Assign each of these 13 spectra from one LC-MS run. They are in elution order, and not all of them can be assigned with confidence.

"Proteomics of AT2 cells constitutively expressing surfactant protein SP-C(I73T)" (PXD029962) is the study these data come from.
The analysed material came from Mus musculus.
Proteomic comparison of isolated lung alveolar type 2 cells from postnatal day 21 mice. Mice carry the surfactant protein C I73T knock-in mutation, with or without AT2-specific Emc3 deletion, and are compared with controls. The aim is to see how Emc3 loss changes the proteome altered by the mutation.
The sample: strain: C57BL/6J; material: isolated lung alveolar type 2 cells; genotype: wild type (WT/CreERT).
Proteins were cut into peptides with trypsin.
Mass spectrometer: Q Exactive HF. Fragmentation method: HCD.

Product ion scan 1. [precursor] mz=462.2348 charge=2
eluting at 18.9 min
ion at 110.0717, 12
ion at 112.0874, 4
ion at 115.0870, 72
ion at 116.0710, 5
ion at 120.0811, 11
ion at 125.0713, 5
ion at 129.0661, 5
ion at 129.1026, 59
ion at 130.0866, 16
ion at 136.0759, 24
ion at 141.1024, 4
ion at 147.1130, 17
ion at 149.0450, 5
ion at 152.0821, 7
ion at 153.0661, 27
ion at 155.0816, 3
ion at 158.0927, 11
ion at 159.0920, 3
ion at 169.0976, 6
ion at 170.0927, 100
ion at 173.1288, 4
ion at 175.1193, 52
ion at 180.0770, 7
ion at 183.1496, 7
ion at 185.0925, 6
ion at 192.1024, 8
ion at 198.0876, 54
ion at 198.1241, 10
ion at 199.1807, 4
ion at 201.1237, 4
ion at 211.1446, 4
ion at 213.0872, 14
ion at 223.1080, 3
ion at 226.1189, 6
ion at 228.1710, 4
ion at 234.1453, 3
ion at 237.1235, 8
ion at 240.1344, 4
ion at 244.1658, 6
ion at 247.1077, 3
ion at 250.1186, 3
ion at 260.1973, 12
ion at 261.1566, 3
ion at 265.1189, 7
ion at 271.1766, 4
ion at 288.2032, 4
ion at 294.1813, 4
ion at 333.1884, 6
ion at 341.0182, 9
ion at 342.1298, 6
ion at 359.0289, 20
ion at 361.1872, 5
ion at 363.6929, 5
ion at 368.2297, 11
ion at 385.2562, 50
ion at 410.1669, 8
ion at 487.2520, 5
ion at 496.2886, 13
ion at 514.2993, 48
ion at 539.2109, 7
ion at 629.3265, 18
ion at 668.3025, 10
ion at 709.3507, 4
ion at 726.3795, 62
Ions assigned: 175.1193 is y1 +R | 288.2032 is y2 +L | 385.2562 is y3 +P | 514.2993 is y4 +E | 629.3265 is y5 +D | 726.3795 is y6 +P | 363.6929 is y6^2 | 198.0876 is b2 +QS[Dehydrated] | 410.1669 is b4 +PD | 539.2109 is b5 +E | 158.0927 is y1-17 | 271.1766 is y2-17 | 368.2297 is y3-17 | 496.2886 is y4-18 | 709.3507 is y6-17 | 180.0770 is b2-18 | 170.0927 is a2 | 183.1496 is int. PL-28 | 185.0925 is int. PD-28 | 211.1446 is int. PL | 213.0872 is int. PD | 342.1298 is int. PDE | 112.0874 is imm. R-17
Candidates: {"QS[Dehydrated]PDEPLR": 0.90}

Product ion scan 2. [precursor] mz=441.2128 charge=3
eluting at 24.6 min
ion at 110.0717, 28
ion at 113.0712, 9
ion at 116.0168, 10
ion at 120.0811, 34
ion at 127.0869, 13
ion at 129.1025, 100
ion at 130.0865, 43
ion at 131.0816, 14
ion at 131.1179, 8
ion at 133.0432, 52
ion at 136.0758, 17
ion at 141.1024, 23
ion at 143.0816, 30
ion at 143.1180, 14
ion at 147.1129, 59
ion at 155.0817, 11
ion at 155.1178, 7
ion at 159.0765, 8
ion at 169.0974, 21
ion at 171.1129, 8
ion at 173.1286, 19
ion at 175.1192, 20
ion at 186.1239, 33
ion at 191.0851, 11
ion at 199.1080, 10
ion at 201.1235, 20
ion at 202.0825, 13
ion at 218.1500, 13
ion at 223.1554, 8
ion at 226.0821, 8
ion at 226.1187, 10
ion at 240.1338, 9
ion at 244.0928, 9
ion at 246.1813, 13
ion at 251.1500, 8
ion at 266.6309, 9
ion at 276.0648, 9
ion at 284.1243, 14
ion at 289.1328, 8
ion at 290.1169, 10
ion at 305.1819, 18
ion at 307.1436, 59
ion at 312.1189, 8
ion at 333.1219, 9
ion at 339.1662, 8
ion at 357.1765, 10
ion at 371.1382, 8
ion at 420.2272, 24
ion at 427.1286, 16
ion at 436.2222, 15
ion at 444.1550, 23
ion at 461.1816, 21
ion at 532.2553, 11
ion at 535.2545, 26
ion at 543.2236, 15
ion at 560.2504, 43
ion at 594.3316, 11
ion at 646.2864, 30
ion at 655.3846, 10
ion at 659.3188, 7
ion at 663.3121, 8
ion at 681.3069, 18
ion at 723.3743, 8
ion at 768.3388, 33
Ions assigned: 147.1129 is y1 +K | 307.1436 is y2 +C[Carbamidomethyl] | 420.2272 is y3 +L | 535.2545 is y4 +D | 663.3121 is y5 +Q | 276.0648 is b2 +C[Carbamidomethyl]D | 461.1816 is b3 +K[Carbamidomethyl] | 560.2504 is b4 +V | 659.3188 is b5 +V | 129.1025 is y1-18 | 130.0865 is y1-17 | 289.1328 is y2-18 | 290.1169 is y2-17 | 646.2864 is y5-17 | 444.1550 is b3-17 | 543.2236 is b4-17 | 133.0432 is a1 | 532.2553 is a4 | 357.1765 is int. QDL
Candidates: {"C[Carbamidomethyl]DK[Carbamidomethyl]VVQDLC[Carbamidomethyl]K": 0.65, "[Carbamidomethyl]-C[Carbamidomethyl]DKVVQDLC[Carbamidomethyl]K": 0.10}
Positional isomers that this scan does not fully resolve.

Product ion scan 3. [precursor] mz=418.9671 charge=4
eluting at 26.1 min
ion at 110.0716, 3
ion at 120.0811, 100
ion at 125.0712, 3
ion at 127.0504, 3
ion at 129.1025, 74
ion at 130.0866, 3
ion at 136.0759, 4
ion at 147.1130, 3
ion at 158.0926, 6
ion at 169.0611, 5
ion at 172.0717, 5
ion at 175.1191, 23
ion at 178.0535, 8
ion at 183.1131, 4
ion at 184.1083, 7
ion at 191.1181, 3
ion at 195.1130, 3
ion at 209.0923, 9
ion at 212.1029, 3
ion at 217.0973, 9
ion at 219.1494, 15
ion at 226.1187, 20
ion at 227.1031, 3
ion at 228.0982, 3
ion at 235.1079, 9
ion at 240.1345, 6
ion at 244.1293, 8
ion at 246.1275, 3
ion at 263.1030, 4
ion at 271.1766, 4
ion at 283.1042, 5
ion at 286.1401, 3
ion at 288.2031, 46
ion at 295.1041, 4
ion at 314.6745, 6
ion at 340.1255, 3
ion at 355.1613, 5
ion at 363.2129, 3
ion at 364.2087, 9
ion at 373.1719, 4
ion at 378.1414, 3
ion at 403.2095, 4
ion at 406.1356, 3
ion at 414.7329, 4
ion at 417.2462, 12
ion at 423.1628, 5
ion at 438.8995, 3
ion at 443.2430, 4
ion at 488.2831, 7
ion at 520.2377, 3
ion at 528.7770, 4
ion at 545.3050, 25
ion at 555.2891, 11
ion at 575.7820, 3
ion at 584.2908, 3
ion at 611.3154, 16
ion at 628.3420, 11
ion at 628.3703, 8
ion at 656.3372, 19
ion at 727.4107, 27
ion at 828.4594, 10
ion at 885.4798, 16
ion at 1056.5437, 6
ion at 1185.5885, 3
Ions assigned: 175.1191 is y1 +R | 288.2031 is y2 +L | 545.3050 is y4 +E[Carbamidomethyl]A | 244.1293 is b2 +KD | 628.3420 is b5 +DRI | 314.6745 is b5^2 | 158.0926 is y1-17 | 271.1766 is y2-17 | 656.3372 is y5-18 | 226.1187 is b2-18 | 227.1031 is b2-17 | 611.3154 is b5-17
Candidates: {"KDDRIEELEE[Carbamidomethyl]ALR": 0.30, "KDDRIEELE[Carbamidomethyl]EALR": 0.20, "KDDRIE[Carbamidomethyl]ELEEALR": 0.10, "KDDRIEE[Carbamidomethyl]LEEALR": 0.10}
Positional isomers that this scan does not fully resolve.

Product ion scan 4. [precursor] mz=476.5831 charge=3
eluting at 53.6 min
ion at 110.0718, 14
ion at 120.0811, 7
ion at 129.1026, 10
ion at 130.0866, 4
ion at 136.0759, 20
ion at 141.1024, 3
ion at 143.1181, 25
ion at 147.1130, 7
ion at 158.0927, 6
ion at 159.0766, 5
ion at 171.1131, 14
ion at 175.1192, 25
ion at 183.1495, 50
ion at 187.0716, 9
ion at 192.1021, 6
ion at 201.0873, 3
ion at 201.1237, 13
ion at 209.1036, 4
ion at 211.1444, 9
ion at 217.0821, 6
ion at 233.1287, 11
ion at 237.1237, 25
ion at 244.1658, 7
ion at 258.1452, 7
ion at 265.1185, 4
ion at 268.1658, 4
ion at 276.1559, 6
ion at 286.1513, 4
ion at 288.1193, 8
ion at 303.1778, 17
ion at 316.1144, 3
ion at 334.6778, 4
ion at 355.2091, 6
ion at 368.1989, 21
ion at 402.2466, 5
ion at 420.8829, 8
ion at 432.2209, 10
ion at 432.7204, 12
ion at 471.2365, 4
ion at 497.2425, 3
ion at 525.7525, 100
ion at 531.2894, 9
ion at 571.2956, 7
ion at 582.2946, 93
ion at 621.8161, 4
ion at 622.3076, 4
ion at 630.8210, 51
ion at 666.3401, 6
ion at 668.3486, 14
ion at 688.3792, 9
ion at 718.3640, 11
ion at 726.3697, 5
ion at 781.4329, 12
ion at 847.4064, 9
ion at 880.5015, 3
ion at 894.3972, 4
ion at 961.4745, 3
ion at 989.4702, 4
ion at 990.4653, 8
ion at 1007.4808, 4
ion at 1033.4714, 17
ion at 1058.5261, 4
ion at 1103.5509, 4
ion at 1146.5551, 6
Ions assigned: 175.1192 is y1 +R | 303.1778 is y2 +Q | 402.2466 is y3 +V | 531.2894 is y4 +E | 668.3486 is y5 +H | 334.6778 is y5^2 | 781.4329 is y6 +I | 880.5015 is y7 +V | 158.0927 is y1-17 | 286.1513 is y2-17 | 233.1287 is a2 | 110.0718 is imm. H | 136.0759 is imm. Y
Candidates: {"PYTDAVIHEVQR": 0.98}

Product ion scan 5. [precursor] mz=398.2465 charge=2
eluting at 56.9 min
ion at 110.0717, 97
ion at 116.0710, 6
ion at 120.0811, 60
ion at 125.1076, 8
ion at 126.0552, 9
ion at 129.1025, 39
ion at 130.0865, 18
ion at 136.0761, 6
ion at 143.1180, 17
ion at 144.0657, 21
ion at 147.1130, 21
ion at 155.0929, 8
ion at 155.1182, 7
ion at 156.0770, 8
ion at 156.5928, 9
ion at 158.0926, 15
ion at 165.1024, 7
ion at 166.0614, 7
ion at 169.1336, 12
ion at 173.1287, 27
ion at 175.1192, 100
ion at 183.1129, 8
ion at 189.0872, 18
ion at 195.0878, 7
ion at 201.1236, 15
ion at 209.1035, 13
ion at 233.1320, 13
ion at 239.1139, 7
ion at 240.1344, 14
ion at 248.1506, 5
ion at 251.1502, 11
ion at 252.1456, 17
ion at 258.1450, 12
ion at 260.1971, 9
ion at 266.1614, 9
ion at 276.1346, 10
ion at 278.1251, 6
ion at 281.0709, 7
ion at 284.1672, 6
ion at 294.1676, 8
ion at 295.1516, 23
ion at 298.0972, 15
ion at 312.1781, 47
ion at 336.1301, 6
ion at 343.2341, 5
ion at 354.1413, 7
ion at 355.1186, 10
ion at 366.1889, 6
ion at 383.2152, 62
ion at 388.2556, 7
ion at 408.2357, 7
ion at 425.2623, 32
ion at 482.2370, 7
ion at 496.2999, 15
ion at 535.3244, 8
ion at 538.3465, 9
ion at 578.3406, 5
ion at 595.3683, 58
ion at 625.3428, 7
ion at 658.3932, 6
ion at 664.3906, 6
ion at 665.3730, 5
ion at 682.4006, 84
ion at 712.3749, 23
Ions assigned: 175.1192 is y1 +R | 312.1781 is y2 +H | 425.2623 is y3 +L | 538.3465 is y4 +L | 595.3683 is y5 +G | 682.4006 is y6 +S | 201.1236 is b2 +LS | 258.1450 is b3 +G | 158.0926 is y1-17 | 294.1676 is y2-18 | 295.1516 is y2-17 | 408.2357 is y3-17 | 578.3406 is y5-17 | 664.3906 is y6-18 | 665.3730 is y6-17 | 183.1129 is b2-18 | 240.1344 is b3-18 | 173.1287 is a2 | 251.1502 is int. LH | 110.0717 is imm. H
Candidates: {"LSGLLHR": 0.99}

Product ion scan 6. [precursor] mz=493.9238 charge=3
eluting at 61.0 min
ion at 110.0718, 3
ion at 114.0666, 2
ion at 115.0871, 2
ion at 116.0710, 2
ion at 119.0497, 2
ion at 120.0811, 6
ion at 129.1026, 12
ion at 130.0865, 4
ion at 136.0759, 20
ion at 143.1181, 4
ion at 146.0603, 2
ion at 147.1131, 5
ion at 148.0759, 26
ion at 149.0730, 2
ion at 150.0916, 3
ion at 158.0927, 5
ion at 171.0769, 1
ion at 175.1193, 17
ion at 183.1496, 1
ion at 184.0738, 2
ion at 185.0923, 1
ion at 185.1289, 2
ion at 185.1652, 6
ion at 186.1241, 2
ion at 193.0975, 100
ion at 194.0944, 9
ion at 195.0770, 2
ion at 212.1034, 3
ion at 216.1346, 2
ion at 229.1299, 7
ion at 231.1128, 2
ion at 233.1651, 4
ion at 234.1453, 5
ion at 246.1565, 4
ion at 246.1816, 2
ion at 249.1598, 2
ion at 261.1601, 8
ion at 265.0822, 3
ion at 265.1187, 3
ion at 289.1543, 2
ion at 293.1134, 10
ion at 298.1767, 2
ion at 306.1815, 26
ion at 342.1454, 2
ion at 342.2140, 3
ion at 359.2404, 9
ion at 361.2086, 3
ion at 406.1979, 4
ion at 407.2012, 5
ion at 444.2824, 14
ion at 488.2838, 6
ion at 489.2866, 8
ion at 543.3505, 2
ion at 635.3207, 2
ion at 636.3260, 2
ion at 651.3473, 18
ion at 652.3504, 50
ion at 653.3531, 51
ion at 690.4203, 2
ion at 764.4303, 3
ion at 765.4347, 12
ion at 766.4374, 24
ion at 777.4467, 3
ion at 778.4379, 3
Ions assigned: 147.1131 is y1 +K | 234.1453 is y2 +S | 444.2824 is y4 +PL | 543.3505 is y5 +V | 690.4203 is y6 +F | 777.4467 is y7 +S | 129.1026 is y1-18 | 130.0865 is y1-17 | 216.1346 is y2-18 | 171.0769 is b2-18 | 120.0811 is imm. F
Candidates: {"TSTSGGNPSFVPLSK with an M+1 precursor": 0.90}

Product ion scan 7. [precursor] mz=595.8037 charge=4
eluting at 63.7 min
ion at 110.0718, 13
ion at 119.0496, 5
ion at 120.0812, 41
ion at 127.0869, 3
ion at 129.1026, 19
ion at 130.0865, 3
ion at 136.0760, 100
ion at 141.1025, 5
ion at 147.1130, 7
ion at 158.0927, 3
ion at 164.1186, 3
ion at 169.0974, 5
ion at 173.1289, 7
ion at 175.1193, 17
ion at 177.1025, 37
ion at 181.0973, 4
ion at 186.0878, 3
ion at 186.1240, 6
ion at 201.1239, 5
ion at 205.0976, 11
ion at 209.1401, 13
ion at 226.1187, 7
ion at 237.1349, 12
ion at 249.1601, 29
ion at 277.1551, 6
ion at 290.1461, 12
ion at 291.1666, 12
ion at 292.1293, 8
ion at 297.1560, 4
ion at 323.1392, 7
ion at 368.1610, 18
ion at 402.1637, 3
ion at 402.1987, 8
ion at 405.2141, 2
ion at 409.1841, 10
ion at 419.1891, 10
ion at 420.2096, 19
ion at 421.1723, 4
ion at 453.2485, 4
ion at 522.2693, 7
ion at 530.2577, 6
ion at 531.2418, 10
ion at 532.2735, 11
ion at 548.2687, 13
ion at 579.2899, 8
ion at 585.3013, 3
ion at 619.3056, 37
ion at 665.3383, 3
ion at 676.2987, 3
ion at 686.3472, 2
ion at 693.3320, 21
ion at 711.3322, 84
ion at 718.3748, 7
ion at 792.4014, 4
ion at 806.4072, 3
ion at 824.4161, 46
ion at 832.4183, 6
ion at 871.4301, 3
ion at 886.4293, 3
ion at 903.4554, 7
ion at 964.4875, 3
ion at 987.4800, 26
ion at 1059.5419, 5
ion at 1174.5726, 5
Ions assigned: no ion series assigned
Candidates: none found

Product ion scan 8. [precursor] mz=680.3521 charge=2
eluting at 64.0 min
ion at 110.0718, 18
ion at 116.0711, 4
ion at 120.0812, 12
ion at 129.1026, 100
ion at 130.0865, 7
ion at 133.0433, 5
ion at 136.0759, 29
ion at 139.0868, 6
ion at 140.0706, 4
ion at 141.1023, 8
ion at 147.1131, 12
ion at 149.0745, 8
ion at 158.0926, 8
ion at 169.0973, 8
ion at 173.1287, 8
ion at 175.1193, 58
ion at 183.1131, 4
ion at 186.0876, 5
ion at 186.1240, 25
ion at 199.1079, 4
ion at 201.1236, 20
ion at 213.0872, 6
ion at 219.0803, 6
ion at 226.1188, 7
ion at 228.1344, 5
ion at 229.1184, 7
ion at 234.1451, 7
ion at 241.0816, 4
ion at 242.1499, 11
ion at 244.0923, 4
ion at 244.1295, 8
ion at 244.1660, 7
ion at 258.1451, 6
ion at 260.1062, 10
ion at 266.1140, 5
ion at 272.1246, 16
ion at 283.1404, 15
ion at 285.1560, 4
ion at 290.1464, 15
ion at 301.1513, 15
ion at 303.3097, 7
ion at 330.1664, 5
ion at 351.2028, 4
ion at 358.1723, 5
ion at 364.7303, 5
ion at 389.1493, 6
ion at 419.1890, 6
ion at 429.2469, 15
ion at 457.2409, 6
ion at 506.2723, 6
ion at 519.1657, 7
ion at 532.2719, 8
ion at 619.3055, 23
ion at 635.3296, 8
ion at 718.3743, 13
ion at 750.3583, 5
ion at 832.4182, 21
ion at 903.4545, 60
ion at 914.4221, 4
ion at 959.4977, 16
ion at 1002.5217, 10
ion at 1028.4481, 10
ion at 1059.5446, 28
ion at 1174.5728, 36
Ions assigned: 175.1193 is y1 +R | 290.1464 is y2 +D | 419.1890 is y3 +E | 532.2719 is y4 +I | 619.3055 is y5 +S | 718.3743 is y6 +V | 832.4182 is y7 +N | 903.4545 is y8 +A | 1002.5217 is y9 +V | 1059.5446 is y10 +G | 1174.5728 is y11 +D | 186.1240 is b2 +GK | 301.1513 is b3 +D | 358.1723 is b4 +G | 457.2409 is b5 +V | 158.0926 is y1-17 | 169.0973 is b2-17 | 283.1404 is b3-18 | 429.2469 is a5 | 173.1287 is int. SI-28 | 183.1131 is int. SI-18 | 186.0876 is int. AN | 201.1236 is int. SI | 228.1344 is int. GVA | 244.1295 is int. KD | 272.1246 is int. DGV | 285.1560 is int. VAN | 330.1664 is int. SIE
Candidates: {"GKDGVANVSIEDR": 0.99}

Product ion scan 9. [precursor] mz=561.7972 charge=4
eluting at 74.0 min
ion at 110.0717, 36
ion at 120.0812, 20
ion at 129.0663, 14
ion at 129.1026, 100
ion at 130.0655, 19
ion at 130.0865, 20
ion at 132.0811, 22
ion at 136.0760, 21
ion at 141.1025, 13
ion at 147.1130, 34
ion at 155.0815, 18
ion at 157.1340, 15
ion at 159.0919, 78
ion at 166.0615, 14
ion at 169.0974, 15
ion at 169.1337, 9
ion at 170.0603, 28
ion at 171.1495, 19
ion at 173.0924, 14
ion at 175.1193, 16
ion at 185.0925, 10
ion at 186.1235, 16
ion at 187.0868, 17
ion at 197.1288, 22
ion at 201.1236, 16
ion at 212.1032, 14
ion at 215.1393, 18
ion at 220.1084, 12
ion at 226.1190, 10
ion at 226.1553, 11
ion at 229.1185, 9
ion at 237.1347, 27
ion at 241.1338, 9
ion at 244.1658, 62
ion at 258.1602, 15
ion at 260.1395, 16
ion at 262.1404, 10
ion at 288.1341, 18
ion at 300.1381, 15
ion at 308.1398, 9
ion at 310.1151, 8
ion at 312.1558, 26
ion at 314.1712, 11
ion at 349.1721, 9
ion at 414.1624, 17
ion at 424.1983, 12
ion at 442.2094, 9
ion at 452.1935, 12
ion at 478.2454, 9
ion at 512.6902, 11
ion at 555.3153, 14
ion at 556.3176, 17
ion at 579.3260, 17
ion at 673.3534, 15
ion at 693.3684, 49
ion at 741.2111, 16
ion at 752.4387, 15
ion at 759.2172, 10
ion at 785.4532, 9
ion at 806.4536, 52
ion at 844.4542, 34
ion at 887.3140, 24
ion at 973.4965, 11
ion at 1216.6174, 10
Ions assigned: 147.1130 is y1 +K | 262.1404 is y2 +D | 349.1721 is y3 +S | 673.3534 is y6 +LPN | 1216.6174 is y12 | 129.1026 is y1-18 | 130.0865 is y1-17 | 173.0924 is a2 | 159.0919 is imm. W
Candidates: {"EATWVVDVKN[Deamidated]GKGSVLPNSDK": 0.60}

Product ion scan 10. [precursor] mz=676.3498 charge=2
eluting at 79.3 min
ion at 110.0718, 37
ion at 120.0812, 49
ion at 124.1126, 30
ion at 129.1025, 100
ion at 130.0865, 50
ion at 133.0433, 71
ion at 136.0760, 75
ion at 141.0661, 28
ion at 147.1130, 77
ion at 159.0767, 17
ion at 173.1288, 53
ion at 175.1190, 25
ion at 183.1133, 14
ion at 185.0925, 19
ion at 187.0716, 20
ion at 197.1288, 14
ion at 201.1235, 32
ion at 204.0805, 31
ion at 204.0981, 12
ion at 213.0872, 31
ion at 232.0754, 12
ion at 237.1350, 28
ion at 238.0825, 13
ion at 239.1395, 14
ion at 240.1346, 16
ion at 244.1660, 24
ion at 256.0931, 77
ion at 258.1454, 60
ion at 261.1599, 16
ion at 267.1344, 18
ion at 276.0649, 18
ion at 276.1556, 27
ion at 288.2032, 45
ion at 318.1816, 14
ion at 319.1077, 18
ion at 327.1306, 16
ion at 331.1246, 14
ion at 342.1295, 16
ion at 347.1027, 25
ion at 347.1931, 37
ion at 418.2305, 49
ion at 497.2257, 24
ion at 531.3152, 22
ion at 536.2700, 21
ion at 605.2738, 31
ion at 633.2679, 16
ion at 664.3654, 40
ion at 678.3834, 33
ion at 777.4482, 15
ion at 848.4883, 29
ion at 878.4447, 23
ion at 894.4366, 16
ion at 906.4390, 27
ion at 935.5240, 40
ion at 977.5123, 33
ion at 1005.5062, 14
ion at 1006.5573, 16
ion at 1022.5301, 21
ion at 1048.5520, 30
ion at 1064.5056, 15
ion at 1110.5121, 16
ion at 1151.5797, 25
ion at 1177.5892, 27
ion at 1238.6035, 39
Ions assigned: no ion series assigned
Candidates: no peptide assigned

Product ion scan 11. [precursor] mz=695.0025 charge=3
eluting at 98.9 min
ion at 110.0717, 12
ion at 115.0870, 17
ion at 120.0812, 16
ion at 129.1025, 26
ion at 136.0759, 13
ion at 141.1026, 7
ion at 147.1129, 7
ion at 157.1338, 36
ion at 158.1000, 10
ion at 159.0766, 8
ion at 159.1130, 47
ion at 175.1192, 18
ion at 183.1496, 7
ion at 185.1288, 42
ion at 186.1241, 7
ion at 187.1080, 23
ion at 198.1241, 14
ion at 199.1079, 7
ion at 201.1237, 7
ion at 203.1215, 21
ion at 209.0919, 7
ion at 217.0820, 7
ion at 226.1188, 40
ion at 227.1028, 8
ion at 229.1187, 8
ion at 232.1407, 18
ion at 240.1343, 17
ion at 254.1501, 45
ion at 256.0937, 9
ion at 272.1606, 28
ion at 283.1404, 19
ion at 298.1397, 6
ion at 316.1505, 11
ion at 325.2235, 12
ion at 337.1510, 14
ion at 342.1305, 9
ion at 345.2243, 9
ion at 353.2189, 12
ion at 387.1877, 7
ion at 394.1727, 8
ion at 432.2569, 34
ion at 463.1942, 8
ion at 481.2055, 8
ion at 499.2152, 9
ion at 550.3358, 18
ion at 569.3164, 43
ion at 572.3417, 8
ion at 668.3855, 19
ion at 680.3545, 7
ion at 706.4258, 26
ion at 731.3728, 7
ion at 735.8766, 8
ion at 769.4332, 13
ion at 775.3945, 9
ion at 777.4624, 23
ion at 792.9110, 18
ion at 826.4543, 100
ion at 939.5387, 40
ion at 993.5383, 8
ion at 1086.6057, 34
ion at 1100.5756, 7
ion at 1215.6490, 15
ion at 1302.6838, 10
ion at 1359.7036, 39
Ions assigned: 175.1192 is y1 +R | 550.3358 is y4 +YVL | 706.4258 is y6 +GV | 777.4624 is y7 +A | 993.5383 is y9 +SE | 203.1215 is a2 | 136.0759 is imm. Y
Candidates: {"MVPEDGSLTC[Carbamidomethyl]SEAGVYVLR": 0.85}

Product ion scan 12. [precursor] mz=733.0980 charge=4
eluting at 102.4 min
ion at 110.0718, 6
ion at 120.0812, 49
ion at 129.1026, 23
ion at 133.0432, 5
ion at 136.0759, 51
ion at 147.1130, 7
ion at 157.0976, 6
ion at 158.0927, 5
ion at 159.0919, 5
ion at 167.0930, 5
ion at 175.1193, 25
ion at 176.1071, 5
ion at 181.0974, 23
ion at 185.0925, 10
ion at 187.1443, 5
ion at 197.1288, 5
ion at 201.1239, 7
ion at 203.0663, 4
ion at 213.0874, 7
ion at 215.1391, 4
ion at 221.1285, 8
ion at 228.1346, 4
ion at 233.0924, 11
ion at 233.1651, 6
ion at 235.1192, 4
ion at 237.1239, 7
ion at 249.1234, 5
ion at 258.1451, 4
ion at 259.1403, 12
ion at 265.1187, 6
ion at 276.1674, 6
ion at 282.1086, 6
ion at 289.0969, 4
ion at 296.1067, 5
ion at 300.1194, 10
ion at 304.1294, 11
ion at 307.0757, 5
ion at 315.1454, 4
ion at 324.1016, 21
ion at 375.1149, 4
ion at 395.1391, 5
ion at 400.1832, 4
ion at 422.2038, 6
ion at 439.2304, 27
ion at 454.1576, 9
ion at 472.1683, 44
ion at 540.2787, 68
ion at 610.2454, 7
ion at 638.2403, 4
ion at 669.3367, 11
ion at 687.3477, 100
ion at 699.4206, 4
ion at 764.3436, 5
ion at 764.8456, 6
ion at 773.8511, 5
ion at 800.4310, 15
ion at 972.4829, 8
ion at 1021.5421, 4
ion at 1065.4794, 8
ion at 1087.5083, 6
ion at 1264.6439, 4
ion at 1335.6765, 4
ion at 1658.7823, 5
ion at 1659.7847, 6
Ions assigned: 175.1193 is y1 +R | 276.1674 is y2 +T | 439.2304 is y3 +Y | 540.2787 is y4 +T | 687.3477 is y5 +F | 800.4310 is y6 +I | 972.4829 is y8 +GD | 1087.5083 is y9 +D | 324.1016 is b2 +YC[Carbamidomethyl] | 395.1391 is b3 +A | 638.2403 is b5 +GW | 1658.7823 is b14 | 1065.4794 is b19^2 | 158.0927 is y1-17 | 259.1403 is y2-17 | 422.2038 is y3-17 | 669.3367 is y5-18 | 764.3436 is b13-18^2 | 296.1067 is a2 | 610.2454 is a5 | 157.0976 is int. PS-28 | 185.0925 is int. PS | 187.1443 is int. TI-28 | 197.1288 is int. TI-18 | 203.0663 is int. SD | 215.1391 is int. TI | 221.1285 is int. FT-28 | 237.1239 is int. TY-28 | 249.1234 is int. FT | 265.1187 is int. TY | 282.1086 is int. PSD-18 | 289.0969 is int. C[Carbamidomethyl]AG | 300.1194 is int. PSD | 315.1454 is int. AGW | 375.1149 is int. SDGD | 472.1683 is int. PSDGD | 110.0718 is imm. H | 120.0812 is imm. F | 133.0432 is imm. C(cam) | 136.0759 is imm. Y | 159.0919 is imm. W | 764.8456 is b13-18^2 isotope | 1659.7847 is b14 isotope
Candidates: {"YC[Carbamidomethyl]AGWADK[Carbamidomethyl]IHGQTIPSDGDIFTYTR": 0.40, "YC[Carbamidomethyl]AGWADKIH[Carbamidomethyl]GQTIPSDGDIFTYTR": 0.25}
Positional isomers that this scan does not fully resolve.

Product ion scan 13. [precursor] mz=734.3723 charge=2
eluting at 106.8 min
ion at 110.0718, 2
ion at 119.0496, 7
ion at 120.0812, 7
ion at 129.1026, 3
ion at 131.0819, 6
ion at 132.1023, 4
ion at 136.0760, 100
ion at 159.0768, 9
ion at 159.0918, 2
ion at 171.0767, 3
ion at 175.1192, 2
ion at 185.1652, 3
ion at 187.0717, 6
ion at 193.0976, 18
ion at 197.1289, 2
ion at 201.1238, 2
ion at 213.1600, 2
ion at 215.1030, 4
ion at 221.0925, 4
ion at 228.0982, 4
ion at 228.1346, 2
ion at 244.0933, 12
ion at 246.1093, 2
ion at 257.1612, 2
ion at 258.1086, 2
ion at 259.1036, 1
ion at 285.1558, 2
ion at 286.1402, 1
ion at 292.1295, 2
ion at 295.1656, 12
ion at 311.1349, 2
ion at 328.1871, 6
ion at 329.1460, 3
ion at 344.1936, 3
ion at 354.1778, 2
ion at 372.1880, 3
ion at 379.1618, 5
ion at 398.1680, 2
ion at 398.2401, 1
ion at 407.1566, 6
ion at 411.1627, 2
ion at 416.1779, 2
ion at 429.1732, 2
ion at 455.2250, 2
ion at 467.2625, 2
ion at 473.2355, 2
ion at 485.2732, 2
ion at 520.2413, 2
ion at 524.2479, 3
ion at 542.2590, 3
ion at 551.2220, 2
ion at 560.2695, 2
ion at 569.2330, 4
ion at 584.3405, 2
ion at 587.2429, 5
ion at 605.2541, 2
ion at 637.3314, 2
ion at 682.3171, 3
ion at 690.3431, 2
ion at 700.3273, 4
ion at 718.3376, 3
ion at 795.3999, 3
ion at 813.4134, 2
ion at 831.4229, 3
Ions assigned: 132.1023 is y1 +L | 295.1656 is y2 +Y | 159.0768 is b2 +SA | 246.1093 is b3 +S | 605.2541 is b8 | 718.3376 is b9 +I | 831.4229 is b10 +L | 520.2413 is y5-18 | 228.0982 is b3-18 | 329.1460 is b4-18 | 416.1779 is b5-18 | 587.2429 is b8-18 | 700.3273 is b9-18 | 813.4134 is b10-18 | 131.0819 is a2 | 690.3431 is a9 | 185.1652 is int. LV-28 | 187.0717 is int. DA | 193.0976 is int. GY-28 | 213.1600 is int. LV | 215.1030 is int. VD | 221.0925 is int. GY | 228.1346 is int. GGI | 244.0933 is int. DAG | 259.1036 is int. SGGG | 285.1558 is int. GGGI | 286.1402 is int. VDA | 292.1295 is int. AGY | 328.1871 is int. LVD | 407.1566 is int. DAGY | 136.0760 is imm. Y
Candidates: {"SASTSGGGILVDAGYL": 0.90}